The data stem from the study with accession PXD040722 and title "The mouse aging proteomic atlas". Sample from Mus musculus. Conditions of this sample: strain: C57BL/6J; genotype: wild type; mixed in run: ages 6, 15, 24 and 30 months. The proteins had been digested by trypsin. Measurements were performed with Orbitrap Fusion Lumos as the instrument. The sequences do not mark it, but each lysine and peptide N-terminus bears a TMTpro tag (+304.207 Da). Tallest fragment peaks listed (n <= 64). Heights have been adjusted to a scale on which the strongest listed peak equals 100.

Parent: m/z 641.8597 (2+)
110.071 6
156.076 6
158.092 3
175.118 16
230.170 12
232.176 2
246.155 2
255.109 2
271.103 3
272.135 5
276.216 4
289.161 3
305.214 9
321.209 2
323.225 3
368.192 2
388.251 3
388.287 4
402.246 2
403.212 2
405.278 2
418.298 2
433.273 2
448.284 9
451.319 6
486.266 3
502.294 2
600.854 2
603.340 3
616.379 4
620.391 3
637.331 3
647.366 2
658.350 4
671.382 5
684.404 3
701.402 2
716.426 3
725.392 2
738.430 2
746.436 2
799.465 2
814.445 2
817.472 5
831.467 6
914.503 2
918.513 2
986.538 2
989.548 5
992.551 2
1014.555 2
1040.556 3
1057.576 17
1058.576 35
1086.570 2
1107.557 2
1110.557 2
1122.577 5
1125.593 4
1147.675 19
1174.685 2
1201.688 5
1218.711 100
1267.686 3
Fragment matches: 175.118 y1 +R, 289.161 y2 +N, 402.246 y3 +L, 616.379 y5 +LT, 831.467 y7 +NT, 158.092 y1-17, 272.135 y2-17, 486.266 y4-17, 814.445 y7-17, 502.294 b2-64, 603.340 b3-64, 716.426 b4-64, 817.472 b5-64, 305.214 whole tag
Peptide: M[Oxidation]NTLTLNR
Reliability: probable
Modifications: oxidation on M1
Chemical formula: C47[13C]7H96N14[15N]2O17S
Monoisotopic mass: 1281.7036 Da
Bonds covered: 5 of 7
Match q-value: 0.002